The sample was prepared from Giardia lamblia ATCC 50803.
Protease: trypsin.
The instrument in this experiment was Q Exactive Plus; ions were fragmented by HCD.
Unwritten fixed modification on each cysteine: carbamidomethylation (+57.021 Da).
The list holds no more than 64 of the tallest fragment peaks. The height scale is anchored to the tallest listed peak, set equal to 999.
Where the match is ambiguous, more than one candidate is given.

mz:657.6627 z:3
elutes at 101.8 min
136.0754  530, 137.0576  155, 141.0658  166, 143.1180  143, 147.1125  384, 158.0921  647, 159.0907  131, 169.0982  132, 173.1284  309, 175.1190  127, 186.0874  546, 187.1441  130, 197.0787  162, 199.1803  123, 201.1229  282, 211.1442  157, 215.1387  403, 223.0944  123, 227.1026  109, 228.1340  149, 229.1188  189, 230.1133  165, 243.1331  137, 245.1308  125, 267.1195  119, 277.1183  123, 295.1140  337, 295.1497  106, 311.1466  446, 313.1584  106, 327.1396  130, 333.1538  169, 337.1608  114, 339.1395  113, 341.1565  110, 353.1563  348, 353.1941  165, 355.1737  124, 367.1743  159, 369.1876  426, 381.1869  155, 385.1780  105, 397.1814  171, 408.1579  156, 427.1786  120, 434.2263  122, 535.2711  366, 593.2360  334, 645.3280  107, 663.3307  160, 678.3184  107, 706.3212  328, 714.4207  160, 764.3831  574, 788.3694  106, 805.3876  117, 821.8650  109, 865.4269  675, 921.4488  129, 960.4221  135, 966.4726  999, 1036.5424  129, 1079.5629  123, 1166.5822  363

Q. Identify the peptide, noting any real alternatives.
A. NAFEMIVSITTTQTTADK (99%)

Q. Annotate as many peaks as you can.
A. y9 966.4726, y8 865.4269, a2 158.0921, y7 764.3831, b2 186.0874, internal IT 215.1387, y1 147.1125, y5 535.2711, y11 1166.5822, b5 593.2360, b6 706.3212, internal SI-CO 173.1284, internal SI 201.1229, b3 333.1538, internal TQ 230.1133, y6 663.3307, internal FEM 408.1579, internal IT-CO 187.1441, internal MI 245.1308, internal FE 277.1183, y10 1079.5629, y4 434.2263, b7 805.3876, y6-H2O 645.3280, b7-NH3 788.3694

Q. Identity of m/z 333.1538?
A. The peak at m/z 333.1538 is the ion b3, which here means the first 3 residues (NAF), charge 1+.

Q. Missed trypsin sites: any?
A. Missed cleavages: none.

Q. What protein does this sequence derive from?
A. Bip (GL50803_0017121, A0A644F4P9, Giardia intestinalis), residues 567 to 584.

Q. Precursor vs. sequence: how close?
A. The computed m/z is 657.6628; the error is therefore -0.2 ppm.